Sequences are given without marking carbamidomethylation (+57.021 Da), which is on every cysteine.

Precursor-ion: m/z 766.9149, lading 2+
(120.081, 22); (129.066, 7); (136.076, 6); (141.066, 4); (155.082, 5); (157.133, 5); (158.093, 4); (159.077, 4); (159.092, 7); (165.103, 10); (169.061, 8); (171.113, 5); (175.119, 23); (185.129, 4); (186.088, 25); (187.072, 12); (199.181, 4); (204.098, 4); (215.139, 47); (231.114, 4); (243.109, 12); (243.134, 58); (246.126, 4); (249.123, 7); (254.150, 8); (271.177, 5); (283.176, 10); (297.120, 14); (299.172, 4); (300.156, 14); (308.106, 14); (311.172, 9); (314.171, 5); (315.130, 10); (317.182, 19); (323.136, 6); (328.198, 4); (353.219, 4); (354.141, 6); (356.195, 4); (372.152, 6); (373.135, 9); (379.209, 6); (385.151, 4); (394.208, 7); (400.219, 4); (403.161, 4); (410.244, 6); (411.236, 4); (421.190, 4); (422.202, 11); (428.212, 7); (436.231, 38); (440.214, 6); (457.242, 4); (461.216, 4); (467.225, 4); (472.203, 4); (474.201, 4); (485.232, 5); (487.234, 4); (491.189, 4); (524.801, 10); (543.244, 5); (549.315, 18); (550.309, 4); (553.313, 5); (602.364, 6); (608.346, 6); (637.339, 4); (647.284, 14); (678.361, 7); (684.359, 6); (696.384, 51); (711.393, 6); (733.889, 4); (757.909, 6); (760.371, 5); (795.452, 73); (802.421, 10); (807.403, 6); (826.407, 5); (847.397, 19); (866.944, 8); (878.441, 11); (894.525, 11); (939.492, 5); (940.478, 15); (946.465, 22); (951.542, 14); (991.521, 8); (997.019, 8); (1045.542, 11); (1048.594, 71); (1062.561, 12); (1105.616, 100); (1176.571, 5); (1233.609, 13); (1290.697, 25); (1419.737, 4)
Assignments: 1105.616: y11 | 795.452: y7 | 1048.594: y10 | 243.134: b2 | 696.384: y6 | 215.139: a2 | 436.231: y4 | 1290.697: y13 | 175.119: y1 | 120.081: immonium F | 549.315: y5 | 951.542: y9 | 297.120: internal EGQ-18 | 300.156: b3 | 243.109: internal GQG | 187.072: internal EG | 894.525: y8 | 524.801: y10^2+ | 315.130: internal EGQ | 311.172: internal GPGV | 169.061: internal EG-18 | 254.150: internal PGV | 428.212: b4 | 372.152: internal EGQG | 379.209: y3 | 757.909: prec-18^2+ | 485.232: b5 | 553.313: y11^2+ | 155.082: internal GP | 171.113: internal LG | 158.093: y1-17 | 457.242: a5 | 637.339: y13-17^2+ | 159.077: internal EG-28 | 400.219: a4 | 467.225: b5-18 | 1419.737: y14 | 353.219: internal PGVV
Interpretation: IEGQGPGVVFLGGFR (confidence 99%)
Elemental formula: C71H109N19O19
Calculated mass: 1531.8147 Da
Mass error: +0.3 ppm
Cleavages seen: 13 of 14
Order taken from the database: G13-F14
Probable co-eluting peptide: GGALGMVVSLPEMDR, charge 2, m/z 766.38; its peaks: 186.088: b3 | 299.172: b4 | 356.195: b5 | 421.190: y3 | 487.234: b6 | 647.284: y5 | 760.371: y6 | 847.397: y7 | 946.465: y8 | 1045.542: y9 | 1176.571: y10

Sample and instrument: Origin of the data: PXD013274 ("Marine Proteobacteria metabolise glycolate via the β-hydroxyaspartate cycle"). Biological source: Paracoccus denitrificans PD1222. Sample details: strain: PD1222; material: cells; time: mid-exponential phase; extract: SDS lysate, tryptic peptides (SP3). Peptides were generated by digestion with trypsin. The mass spectrometer used for acquisition was Q Exactive.